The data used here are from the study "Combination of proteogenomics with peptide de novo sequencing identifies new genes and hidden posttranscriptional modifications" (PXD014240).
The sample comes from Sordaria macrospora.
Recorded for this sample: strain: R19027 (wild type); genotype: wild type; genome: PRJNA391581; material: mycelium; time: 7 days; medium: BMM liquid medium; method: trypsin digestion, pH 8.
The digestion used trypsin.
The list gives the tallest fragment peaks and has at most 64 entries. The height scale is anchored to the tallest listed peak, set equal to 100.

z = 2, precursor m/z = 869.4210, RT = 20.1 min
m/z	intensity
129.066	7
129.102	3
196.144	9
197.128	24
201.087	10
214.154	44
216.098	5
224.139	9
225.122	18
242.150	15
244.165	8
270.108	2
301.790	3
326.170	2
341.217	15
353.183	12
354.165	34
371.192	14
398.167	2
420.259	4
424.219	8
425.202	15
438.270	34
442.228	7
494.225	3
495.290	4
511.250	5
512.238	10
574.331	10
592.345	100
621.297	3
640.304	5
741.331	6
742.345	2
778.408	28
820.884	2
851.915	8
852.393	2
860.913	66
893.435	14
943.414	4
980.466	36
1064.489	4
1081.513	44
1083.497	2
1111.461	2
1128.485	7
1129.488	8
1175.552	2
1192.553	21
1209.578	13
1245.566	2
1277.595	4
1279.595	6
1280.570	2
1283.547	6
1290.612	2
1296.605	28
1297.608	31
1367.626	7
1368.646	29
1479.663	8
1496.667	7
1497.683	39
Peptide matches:
1) QIEASQTSDGEPGPPPK - 99%
Explained intensity: 70%; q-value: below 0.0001; Protein: Clathrin/coatomer adaptor adaptin-like N-terminal domain-containing protein (SMACR_04690, A0A8S8ZTF2); Protein positions: 641-657; Measured neutral mass: 1736.827 Da
Matched peaks: 129.102 (y_1-H2O), 201.087 (internal-EA), 214.154 (a_2), 216.098 (internal-SQ), 224.139 (b_2-H2O), 225.122 (b_2-NH3), 242.150 (b_2), 244.165 (y_2), 341.217 (y_3), 353.183 (b_3-H2O), 354.165 (b_3-NH3), 371.192 (b_3), 420.259 (y_4-H2O), 424.219 (b_4-H2O), 425.202 (b_4-NH3), 438.270 (y_4), 442.228 (b_4), 495.290 (y_5), 511.250 (b_5-H2O), 512.238 (b_5-NH3), 592.345 (y_6), 778.408 (y_8), 893.435 (y_9), 980.466 (y_10), 1064.489 (y_11-NH3), 1081.513 (y_11), 1128.485 (b_11-H2O), 1129.488 (b_11-H2O M+1), 1192.553 (y_12-NH3), 1209.578 (y_12), 1283.547 (b_13-NH3), 1296.605 (y_13), 1297.608 (y_13 M+1), 1479.663 (y_15-NH3)